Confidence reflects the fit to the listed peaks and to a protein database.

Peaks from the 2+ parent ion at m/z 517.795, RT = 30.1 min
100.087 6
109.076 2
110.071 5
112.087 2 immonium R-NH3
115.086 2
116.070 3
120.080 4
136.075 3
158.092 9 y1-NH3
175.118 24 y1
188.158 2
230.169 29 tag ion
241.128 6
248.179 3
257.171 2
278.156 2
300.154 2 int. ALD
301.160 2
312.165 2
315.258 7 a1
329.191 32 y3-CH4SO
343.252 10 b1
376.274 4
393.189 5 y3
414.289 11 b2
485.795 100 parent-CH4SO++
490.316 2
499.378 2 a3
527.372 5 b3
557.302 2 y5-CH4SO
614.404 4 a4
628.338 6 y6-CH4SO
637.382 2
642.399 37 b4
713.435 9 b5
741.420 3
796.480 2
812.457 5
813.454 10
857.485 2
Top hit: [TMT6plex]-LALDAM[Oxidation]R
Confidence: 0.99
Competing matches: n/a
PTMs: a TMT 6/10/11-plex tag on the N-terminus and oxidation on M6
Molecular formula: C41[13C]4H80N11[15N]O13S
Monoisotopic mass: 1033.5793 Da
Bond coverage: 6 of 6
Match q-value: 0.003

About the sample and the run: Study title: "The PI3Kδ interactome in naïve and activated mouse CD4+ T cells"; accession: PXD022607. Taxonomy: Mus musculus. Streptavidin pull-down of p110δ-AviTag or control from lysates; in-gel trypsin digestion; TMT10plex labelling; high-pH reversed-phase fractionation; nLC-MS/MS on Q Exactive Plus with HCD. Conditions of this sample: material: CD4+ T cell blasts; extract: streptavidin affinity purification; mixed: p110δ-AviTag vs control pull-down, unstimulated vs TCR-stimulated. The digesting enzyme was trypsin. Acquisition: HCD on Q Exactive Plus.